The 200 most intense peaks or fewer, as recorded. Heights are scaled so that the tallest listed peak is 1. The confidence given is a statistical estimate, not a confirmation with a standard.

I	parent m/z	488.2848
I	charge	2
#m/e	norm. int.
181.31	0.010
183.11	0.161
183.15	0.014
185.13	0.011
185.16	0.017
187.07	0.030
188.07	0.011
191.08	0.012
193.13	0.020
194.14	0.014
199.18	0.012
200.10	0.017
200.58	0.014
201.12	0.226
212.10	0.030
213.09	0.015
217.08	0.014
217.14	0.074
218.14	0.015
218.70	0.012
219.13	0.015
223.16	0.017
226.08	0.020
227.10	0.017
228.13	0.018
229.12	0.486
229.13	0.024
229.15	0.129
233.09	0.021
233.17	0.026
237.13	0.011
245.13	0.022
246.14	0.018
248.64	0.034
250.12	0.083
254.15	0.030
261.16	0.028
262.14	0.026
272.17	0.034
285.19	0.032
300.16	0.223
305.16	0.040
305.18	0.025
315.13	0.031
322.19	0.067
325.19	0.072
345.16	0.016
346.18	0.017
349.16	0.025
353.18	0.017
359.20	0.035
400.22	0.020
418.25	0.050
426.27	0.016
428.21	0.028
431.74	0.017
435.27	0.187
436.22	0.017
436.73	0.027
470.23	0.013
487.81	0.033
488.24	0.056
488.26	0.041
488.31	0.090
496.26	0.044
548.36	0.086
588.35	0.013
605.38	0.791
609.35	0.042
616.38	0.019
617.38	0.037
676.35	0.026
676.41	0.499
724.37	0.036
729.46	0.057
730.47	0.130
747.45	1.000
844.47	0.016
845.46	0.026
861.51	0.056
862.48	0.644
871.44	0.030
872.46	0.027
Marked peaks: 322.19: y2 +FR, 435.27: y3 +L, 548.36: y4 +I, 605.38: y5 +G, 676.41: y6 +A, 747.45: y7 +A, 862.48: y8 +D, 229.12: b2 +LD, 300.16: b3 +A, 428.21: b5 +AG, 305.16: y2-NH3, 418.25: y3-NH3, 588.35: y5-NH3, 844.47: y8-H2O, 845.46: y8-NH3, 353.18: b4-H2O, 201.12: a2, 400.22: a5, 187.07: int(DA), 200.10: int(AAG), 233.17: int(LF-CO), 261.16: int(LF), 315.13: int(DAAG)
Potential peptides:
1) LDAAGILFR - 99%
PTMs: none; Monoisotopic mass: 974.5549 Da; Precursor error: +0.1 ppm; Bond coverage: 7 of 8; Protein match: Nucleolar pre-ribosomal-associated protein 1 (URB1, P34241); Location: 791-799; Species: Saccharomyces cerevisiae

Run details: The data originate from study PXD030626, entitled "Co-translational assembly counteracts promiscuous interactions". Species sampled: Saccharomyces cerevisiae. Conditions of this sample: material: affinity pull-down eluate. Proteolytic enzyme: trypsin. Instrument used: Orbitrap Fusion Lumos. Processing: isotope clusters collapsed and converted to charge 1; other peaks left as measured.